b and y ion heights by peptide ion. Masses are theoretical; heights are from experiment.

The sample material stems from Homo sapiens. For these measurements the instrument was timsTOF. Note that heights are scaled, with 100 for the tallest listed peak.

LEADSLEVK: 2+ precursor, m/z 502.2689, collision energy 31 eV
429.198	46	b4
516.230	83	b5
575.340	35	y5
629.314	80	b6
690.367	38	y6
761.404	100	y7
890.447	48	y8

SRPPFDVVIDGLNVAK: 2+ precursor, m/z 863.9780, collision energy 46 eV
341.193	77	b3
431.261	35	y4
544.345	48	y5
585.314	41	b5
601.367	83	y6
700.341	100	b6
799.410	27	b7
829.478	9	y8
898.478	66	b8
928.546	40	y9
1011.562	58	b9
1027.615	23	y10
1126.589	23	b10
1183.611	32	b11
1296.695	33	b12
1410.738	7	b13
1483.816	72	y14

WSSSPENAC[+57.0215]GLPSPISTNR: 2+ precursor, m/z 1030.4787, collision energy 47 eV
289.162	39	y2
390.210	20	y3
448.183	47	b4
477.242	46	y4
590.326	44	y5
674.278	32	b6
687.378	44	y6
774.410	16	y7
788.321	35	b7
859.358	35	b8
871.463	100	y8
984.547	31	y9
1041.569	39	y10
1189.494	45	b11
1201.599	19	y11
1286.547	26	b12
1612.775	5	y15

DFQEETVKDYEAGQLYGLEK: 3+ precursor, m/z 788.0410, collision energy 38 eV
263.103	29	b2
361.708	94	y6^2
389.239	47	y3
391.161	58	b3
446.261	82	y4
520.204	35	b4
546.746	100	b9^2
609.324	75	y5
628.278	57	b10^2
649.246	51	b5
693.333	29	y12^2
722.408	79	y6
750.294	24	b6
757.380	70	y13^2
806.914	64	y14^2
850.467	55	y7
857.438	35	y15^2
907.488	62	y8
921.960	57	y16^2
977.457	24	b8
978.525	63	y9
986.481	71	y17^2
987.442	50	b17^2
1050.510	59	y18^2
1092.484	26	b9
1107.568	46	y10
1255.548	58	b10
1270.631	9	y11
1384.590	24	b11
1385.658	8	y12
1513.753	62	y13

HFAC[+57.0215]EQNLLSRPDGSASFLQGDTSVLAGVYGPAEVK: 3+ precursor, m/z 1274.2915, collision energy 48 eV
246.181	88	y2
600.335	18	y6
919.488	44	y9
990.525	100	y10
1113.515	51	b9
1130.034	67	b20^2
1216.058	74	b22^2
1266.582	100	b23^2

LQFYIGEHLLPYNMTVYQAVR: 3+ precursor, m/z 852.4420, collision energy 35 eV
389.218	46	b3
484.255	80	y8^2
494.748	81	b8^2
551.290	88	b9^2
552.282	100	b4
607.832	73	b10^2
636.346	27	y5
665.366	63	b5
671.335	41	y11^2
735.415	45	y6
794.912	60	b13^2
836.462	37	y7
860.432	8	b14^2
910.956	44	b15^2
945.980	42	y16^2
1002.522	61	y17^2
1084.054	55	y18^2
1101.573	31	b9
1157.588	56	y19^2
1214.657	15	b10
1221.617	40	y20^2
1341.662	41	y11

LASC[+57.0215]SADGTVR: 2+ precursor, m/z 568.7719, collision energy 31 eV
375.235	70	y3
432.257	100	y4
547.283	68	y5
618.321	64	y6
705.353	56	y7
865.383	45	y8
952.415	65	y9
1023.452	93	y10

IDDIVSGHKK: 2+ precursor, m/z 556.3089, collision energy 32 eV
229.118	15	b2
275.208	17	y2
344.145	44	b3
412.267	9	y3
457.229	19	b4
469.288	20	y4
556.298	17	b5
556.320	78	y5
643.330	12	b6
655.389	100	y6
768.473	22	y7
837.410	7	b8
883.500	18	y8
965.505	3	b9
998.527	43	y9

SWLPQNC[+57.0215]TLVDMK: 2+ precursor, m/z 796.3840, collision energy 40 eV
274.119	100	b2
278.153	40	y2
387.203	36	b3
393.180	41	y3
484.255	20	b4
492.249	89	y4
605.333	32	y5
706.380	22	y6
726.357	23	b6
866.411	18	y7
886.388	19	b7
980.454	36	y8
1100.519	22	b9
1108.513	8	y9
1199.588	17	b10
1205.565	83	y10
1318.649	13	y11